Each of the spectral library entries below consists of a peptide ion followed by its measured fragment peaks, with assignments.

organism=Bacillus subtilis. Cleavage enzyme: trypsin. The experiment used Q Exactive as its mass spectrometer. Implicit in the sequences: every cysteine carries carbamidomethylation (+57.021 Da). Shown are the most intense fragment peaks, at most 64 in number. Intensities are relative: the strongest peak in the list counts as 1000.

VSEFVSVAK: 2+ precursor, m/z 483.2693
101.071;934
102.055;328 immonium E
120.081;550 immonium F
129.102;862 y(1)-H2O
130.086;446 y(1)-NH3
131.081;241
136.075;658
141.065;208
143.117;516
147.113;1000 y(1)
157.096;759
157.107;79
157.133;145
159.076;226
159.112;461 a(2)
167.081;88
169.097;227 b(2)-H2O
171.113;280
173.128;599
175.118;410
178.052;146
185.091;516
187.107;356 b(2)
189.087;171
199.069;153
199.107;91
201.123;234 y(2)-NH3
212.102;157
213.087;191
217.082;157
218.151;179 y(2)
230.113;565
233.126;132
234.146;257
258.107;370
260.198;315
261.124;167
263.141;206
347.225;196
362.208;183
391.191;269
404.250;315 y(4)
422.156;146
439.236;926
446.297;87
488.310;89
503.315;269 y(5)
504.280;264
534.338;148
551.285;88
560.321;195
609.359;307
617.356;346
650.385;380 y(6)
651.331;354
708.424;400
738.366;470
763.397;255
779.417;457 y(7)
780.413;768
783.418;84
809.403;419
837.458;158
866.468;683 y(8)
Confidence: 99%